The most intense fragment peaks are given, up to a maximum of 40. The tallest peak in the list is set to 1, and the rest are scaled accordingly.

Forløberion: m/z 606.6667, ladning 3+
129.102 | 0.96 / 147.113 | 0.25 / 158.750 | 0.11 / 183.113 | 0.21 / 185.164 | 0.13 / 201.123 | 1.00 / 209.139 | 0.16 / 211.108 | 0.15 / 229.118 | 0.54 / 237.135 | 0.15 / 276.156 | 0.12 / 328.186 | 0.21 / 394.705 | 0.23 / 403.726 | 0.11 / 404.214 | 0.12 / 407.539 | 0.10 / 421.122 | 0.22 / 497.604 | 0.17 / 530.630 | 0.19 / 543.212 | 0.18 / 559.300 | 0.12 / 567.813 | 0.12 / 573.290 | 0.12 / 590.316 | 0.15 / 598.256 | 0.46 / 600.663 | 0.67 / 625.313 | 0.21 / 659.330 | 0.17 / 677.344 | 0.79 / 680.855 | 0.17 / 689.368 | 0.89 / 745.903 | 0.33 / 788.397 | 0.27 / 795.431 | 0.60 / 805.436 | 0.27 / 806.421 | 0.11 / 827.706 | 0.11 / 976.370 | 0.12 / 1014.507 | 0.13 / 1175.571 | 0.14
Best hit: EVVIKDESIKSSVQEK
Posterior probability: 99%
PTMs: none
Chemical formula: C78H136N20O29
Intensity explained: 76%
Cleavages seen: 11 of 15
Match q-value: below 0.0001
Species: Bacillus atrophaeus
Residues whose order the peaks leave open: E1-V2, E7-I9, S12-V13
Peak labels:
129.102 | 0.96 y1-H2O / 147.113 | 0.25 y1 / 158.750 | 0.11 ? / 183.113 | 0.21 ? / 185.164 | 0.13 ? / 201.123 | 1.00 a2 / 209.139 | 0.16 ? / 211.108 | 0.15 b2-H2O / 229.118 | 0.54 b2 / 237.135 | 0.15 ? / 276.156 | 0.12 y2 / 328.186 | 0.21 b3 / 394.705 | 0.23 y7-NH3²⁺ / 403.726 | 0.11 ? / 404.214 | 0.12 y3 / 407.539 | 0.10 ? / 421.122 | 0.22 ? / 497.604 | 0.17 y13³⁺ / 530.630 | 0.19 y14³⁺ / 543.212 | 0.18 ? / 559.300 | 0.12 y10-NH3²⁺ / 567.813 | 0.12 y10²⁺ / 573.290 | 0.12 y5-NH3 / 590.316 | 0.15 y5 / 598.256 | 0.46 ? / 600.663 | 0.67 prec-H2O³⁺ / 625.313 | 0.21 y11²⁺ / 659.330 | 0.17 y6-H2O / 677.344 | 0.79 y6 / 680.855 | 0.17 y12-NH3²⁺ / 689.368 | 0.89 y12²⁺ / 745.903 | 0.33 y13²⁺ / 788.397 | 0.27 ? / 795.431 | 0.60 y14²⁺ / 805.436 | 0.27 y7 / 806.421 | 0.11 ? / 827.706 | 0.11 ? / 976.370 | 0.12 ? / 1014.507 | 0.13 ? / 1175.571 | 0.14 ?

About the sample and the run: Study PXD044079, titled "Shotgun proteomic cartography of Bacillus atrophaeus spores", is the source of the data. The origin of the sample is Bacillus atrophaeus ATCC 9372. Sample conditions: strain: ATCC 9372; material: spores; extract: SDS-PAGE single band, trypsin digest. Digestion enzyme: trypsin. The instrument was Q Exactive HF.